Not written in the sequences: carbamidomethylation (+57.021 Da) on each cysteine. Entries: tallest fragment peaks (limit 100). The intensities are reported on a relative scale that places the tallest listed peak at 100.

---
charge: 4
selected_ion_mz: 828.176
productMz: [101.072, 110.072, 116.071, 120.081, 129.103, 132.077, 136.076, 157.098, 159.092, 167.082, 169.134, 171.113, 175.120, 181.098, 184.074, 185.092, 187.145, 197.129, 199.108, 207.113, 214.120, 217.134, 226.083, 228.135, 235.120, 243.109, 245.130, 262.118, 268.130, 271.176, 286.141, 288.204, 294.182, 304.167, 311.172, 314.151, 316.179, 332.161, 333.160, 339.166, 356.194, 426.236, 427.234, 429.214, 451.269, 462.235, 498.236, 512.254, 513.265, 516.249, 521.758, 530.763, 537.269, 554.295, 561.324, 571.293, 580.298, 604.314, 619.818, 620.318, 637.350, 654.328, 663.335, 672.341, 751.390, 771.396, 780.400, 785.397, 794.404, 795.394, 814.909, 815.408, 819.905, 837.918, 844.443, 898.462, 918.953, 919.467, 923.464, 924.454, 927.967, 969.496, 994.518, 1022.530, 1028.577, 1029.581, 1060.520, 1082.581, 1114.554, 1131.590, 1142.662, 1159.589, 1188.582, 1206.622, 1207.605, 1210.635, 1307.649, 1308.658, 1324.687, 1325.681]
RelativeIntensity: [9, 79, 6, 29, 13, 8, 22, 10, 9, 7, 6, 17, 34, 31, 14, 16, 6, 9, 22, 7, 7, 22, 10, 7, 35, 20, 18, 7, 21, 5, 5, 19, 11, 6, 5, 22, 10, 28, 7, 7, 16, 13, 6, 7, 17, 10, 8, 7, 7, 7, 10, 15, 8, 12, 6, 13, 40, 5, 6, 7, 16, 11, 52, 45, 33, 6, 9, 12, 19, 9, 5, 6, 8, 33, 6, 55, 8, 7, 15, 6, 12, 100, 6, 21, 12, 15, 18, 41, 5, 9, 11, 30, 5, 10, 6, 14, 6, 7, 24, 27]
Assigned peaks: 175.120 [y1], 288.204 [y2], 451.269 [y3], 637.350 [y4], 751.390 [y5], 898.462 [y6], 969.496 [y7], 1082.581 [y8], 1210.635 [y9], 1324.687 [y10], 235.120 [b2], 561.324 [b5], 844.443 [b8], 1060.520 [b10], 530.763 [b10^2], 1159.589 [b11], 580.298 [b11^2], 672.341 [b13^2], 794.404 [b15^2], 837.918 [b16^2], 1114.554 [b21^2], 1206.622 [b23^2], 271.176 [y2-NH3], 620.318 [y4-NH3], 1307.649 [y10-NH3], 654.328 [y10-NH3^2], 316.179 [b3-H2O], 521.758 [b10-H2O^2], 571.293 [b11-H2O^2], 619.818 [b12-H2O^2], 663.335 [b13-H2O^2], 785.397 [b15-H2O^2], 927.967 [b18-H2O^2], 1131.590 [a11], 157.098 [internal PS-CO], 167.082 [internal PS-H2O], 169.134 [internal PV-CO], 171.113 [internal VA], 181.098 [internal PT-H2O], 185.092 [internal PS], 197.129 [internal PV], 199.108 [internal PT], 217.134 [internal PF-CO], 228.135 [internal IN], 243.109 [internal NQ], 245.130 [internal PF], 262.118 [internal FN], 268.130 [internal SPT-H2O], 286.141 [internal SPT], 314.151 [internal SPF-H2O], 332.161 [internal SPF], 356.194 [internal INQ], 426.236 [internal PTIN], 427.234 [internal NQLA], 429.214 [internal PSPF], 516.249 [internal PSPFS], 554.295 [internal PTINQ], 101.072 [Imm-Q], 110.072 [Imm-H], 120.081 [Imm-F], 136.076 [Imm-Y], 159.092 [Imm-W], 1308.658 [y10-NH3 isotope], 1325.681 [y10 isotope]
ID: HPVARPGESEVPSPFSPTINQLAFNWYLR (firm, 99%)
Formula: C153H225N41O42; Matched intensity: 81%; Backbone bonds with an ion: 18 of 28; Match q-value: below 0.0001; Protein: Small ribosomal subunit protein uS4m (NAM9, Q7SA90); Residues: 423-451; Protein's organism: Neurospora crassa; Order not shown by the fragments: H1-P2, V3-R5, P6-E8, S9-E10, P12-S13, P14-F15, P17-I19

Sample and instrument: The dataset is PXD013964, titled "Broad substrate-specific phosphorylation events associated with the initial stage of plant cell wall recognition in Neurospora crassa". Sample origin: Neurospora crassa. The sample: strain: FGSC 2489; genotype: wild type; medium: Vogel's salts, pre-grown on 2% sucrose; treatment: cellobiose; dose: 0.5%; time: 2 minute. The digest was prepared with trypsin. Source instrument: Q Exactive.